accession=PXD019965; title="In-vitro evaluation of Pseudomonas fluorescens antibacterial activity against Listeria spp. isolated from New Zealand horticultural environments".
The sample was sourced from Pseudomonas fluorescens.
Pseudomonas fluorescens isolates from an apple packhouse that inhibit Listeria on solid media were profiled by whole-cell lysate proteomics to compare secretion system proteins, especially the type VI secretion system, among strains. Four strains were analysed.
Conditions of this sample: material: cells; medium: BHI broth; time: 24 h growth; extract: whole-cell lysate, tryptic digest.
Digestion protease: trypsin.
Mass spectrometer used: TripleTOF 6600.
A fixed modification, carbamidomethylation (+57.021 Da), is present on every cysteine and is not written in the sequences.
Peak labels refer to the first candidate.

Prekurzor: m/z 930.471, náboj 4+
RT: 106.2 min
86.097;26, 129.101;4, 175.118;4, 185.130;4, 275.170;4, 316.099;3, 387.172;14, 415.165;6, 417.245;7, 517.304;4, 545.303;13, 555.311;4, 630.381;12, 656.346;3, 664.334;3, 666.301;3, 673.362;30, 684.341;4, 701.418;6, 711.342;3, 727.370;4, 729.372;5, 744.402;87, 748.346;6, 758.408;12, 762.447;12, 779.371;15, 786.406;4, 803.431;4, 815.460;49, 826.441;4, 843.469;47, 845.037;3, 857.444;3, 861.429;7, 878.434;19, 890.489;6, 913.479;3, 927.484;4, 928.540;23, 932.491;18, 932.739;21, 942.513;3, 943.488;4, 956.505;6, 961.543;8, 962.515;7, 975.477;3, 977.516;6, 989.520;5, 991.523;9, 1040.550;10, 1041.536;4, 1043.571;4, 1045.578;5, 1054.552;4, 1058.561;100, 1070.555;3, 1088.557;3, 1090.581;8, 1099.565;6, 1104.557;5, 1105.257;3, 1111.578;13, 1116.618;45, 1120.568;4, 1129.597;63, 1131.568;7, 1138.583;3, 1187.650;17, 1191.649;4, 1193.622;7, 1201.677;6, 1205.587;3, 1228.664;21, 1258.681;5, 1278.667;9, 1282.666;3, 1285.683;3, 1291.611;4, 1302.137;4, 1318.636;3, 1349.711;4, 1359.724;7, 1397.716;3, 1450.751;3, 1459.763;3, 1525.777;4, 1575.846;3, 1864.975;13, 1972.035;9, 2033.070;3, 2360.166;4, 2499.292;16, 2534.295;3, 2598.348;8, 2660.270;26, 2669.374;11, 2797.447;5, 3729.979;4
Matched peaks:
mz,ion
275.17,y3 +AGK
517.30,y5 +EI
630.38,y6 +L
701.42,y7 +A
815.46,y8 +N
928.54,y9 +I
1116.62,y11 +GM
1187.65,y12 +A
1258.68,y13 +A
1359.72,y14 +T
185.13,b2 +AL
555.31,b5 +IEQ
2360.17,b21
1302.14,b24++ +TAA
2660.27,b25 +G
129.10,y1-H2O
1099.57,y11-NH3
86.10,immonium L/I
Best candidate: ALIEQCDIPVFHDDQHGTAIVTAAGMINALEIAGK
Probability: 0.65
Runners-up: ALIEQCDIPVFHDDQHGTAIVTAAGMLNALELAGK, 0.25
Measured neutral mass: 3717.855 Da